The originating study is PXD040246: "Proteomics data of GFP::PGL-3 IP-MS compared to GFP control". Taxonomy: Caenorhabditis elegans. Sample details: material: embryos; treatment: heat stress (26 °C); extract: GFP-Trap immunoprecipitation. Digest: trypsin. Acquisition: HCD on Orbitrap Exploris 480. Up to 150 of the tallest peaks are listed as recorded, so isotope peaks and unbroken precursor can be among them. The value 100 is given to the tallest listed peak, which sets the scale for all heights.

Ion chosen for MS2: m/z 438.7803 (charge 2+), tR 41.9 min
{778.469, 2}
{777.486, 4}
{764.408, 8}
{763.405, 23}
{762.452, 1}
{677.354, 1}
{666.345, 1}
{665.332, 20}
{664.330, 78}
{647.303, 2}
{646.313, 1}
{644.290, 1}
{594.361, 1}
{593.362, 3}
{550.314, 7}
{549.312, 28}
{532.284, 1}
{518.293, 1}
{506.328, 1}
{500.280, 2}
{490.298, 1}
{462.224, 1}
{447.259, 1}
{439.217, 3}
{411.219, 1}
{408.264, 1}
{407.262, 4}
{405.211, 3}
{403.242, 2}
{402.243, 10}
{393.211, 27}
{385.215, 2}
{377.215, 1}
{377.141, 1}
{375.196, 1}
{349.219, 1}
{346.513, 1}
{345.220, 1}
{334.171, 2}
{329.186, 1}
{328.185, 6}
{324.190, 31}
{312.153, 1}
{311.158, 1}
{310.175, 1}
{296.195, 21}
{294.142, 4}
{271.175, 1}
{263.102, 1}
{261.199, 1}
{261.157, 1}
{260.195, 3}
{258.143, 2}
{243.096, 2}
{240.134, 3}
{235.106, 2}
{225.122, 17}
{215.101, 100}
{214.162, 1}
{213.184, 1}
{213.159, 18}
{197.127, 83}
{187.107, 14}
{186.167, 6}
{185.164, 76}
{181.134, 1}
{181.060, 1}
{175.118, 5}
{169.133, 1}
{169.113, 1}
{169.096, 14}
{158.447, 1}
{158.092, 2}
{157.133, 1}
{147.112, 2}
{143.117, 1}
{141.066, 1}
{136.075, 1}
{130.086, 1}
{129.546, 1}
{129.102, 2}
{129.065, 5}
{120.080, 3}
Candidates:
- VIASVFLK - 99%
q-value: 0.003
Protein match: Double-stranded RNA-specific adenosine deaminase adr-2 (adr-2, Q22618)
Annotation:
- 185.164: a2
- 324.190: y6-NH3²⁺
- 213.159: b2
- 186.167: a2 M+1
- 407.262: y3
- 777.486: y7
- 260.195: y2
- 240.134: internal ASV-H2O
- 120.080: F immonium
- 593.362: y5
- 405.211: internal ASVF
- 147.112: y1
- 258.143: internal ASV
- 129.102: y1-H2O
- 334.171: internal SVF
- 408.264: y3 M+1
- 214.162: b2 M+1
- 130.086: y1-NH3
- 506.328: y4
- 594.361: y5 M+1
- 447.259: internal SVFL
- 261.199: y2 M+1